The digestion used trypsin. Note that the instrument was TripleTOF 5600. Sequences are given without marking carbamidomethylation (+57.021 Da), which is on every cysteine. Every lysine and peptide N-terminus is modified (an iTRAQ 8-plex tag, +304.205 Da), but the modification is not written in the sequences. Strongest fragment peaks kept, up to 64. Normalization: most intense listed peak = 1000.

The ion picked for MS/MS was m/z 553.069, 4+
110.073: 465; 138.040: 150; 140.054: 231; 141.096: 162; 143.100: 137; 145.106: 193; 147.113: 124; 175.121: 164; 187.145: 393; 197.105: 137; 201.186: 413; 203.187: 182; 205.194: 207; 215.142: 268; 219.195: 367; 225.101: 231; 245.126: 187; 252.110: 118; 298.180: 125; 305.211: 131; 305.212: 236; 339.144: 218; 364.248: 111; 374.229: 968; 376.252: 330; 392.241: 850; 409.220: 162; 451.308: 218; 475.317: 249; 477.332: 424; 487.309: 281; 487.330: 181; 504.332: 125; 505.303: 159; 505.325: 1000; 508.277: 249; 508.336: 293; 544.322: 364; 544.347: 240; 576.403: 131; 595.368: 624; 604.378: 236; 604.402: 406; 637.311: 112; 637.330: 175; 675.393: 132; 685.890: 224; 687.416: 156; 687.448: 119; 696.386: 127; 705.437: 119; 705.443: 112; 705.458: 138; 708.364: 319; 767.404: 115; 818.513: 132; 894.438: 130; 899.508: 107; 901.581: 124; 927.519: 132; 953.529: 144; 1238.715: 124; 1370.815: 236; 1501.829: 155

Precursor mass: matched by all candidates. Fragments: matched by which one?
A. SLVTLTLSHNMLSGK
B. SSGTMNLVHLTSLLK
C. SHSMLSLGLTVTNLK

Option A, SLVTLTLSHNMLSGK.

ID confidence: almost certain, 99%
Peak assignments: 451.308 y1; 508.336 y2; 595.368 y3; 953.529 y6; 696.386 y10(2+); 392.241 b1; 505.325 b2; 604.402 b3; 705.443 b4; 818.513 b5; 1370.815 b10; 685.890 b10(2+); 1501.829 b11; 637.330 y9-NH3(2+); 487.309 b2-H2O; 901.581 b6-H2O; 1238.715 b9-H2O; 364.248 a1; 477.332 a2; 576.403 a3; 110.073 imm. H; 305.211 cleaved tag